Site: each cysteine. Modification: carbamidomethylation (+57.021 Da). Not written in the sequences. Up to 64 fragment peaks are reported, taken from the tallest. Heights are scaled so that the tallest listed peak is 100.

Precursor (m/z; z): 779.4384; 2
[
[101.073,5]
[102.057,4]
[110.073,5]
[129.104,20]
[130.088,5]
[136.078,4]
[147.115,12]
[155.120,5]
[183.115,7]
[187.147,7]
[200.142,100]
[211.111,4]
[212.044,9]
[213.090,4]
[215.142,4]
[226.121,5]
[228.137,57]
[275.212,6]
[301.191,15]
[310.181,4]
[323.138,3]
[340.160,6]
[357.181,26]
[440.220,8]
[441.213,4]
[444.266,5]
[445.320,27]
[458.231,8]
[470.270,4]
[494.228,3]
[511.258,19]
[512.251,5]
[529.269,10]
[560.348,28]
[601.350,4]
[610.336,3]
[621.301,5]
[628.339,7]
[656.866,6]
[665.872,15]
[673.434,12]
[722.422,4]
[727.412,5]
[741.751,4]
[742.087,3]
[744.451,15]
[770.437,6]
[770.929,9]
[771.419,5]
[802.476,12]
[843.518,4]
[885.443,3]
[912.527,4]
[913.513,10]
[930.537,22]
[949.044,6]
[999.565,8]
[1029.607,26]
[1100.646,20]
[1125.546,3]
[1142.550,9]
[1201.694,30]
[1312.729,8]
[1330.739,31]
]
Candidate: NIETAVQELN[Deamidated]GLKK (99%)
Formula: C67H116N18O24; Calculated mass: 1556.8410 Da; Precursor error: +13.6 ppm; Cleavages seen: 12 of 13; Protein match: Copper chaperone CopZ (copZ, A0A2R7ZU22); Position in protein: 18-31; Neutral mass: 1556.862 Da; Order not fixed by the main ion series: G11-L12
What each peak is: y1 (147.115); y2 (275.212); y4 (445.320); y5 (560.348); y6 (673.434); y7 (802.476); y8 (930.537); y9 (1029.607); y10 (1100.646); y11 (1201.694); y11++ (601.350); y12 (1330.739); y12++ (665.872); y13++ (722.422); b2 (228.137); b3 (357.181); b4 (458.231); b5 (529.269); b6 (628.339); b8 (885.443); y1-H2O (129.104); y1-NH3 (130.088); y8-H2O (912.527); y8-NH3 (913.513); y12-H2O (1312.729); y12-H2O++ (656.866); b2-NH3 (211.111); b4-H2O (440.220); b5-H2O (511.258); a2 (200.142); prec-H2O++ (770.437); prec-NH3++ (770.929); int(VQEL) (470.270); Imm-Q (101.073); Imm-E (102.057)

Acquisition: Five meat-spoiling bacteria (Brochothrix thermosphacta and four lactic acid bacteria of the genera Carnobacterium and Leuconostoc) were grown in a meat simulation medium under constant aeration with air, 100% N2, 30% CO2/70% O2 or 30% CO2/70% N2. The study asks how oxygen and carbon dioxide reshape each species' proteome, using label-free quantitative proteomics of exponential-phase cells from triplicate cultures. Sample conditions: material: bacterial cells; medium: meat simulation medium; time: exponential growth phase. The peptides come from proteins digested with trypsin. These are HCD spectra acquired on Q Exactive HF-X.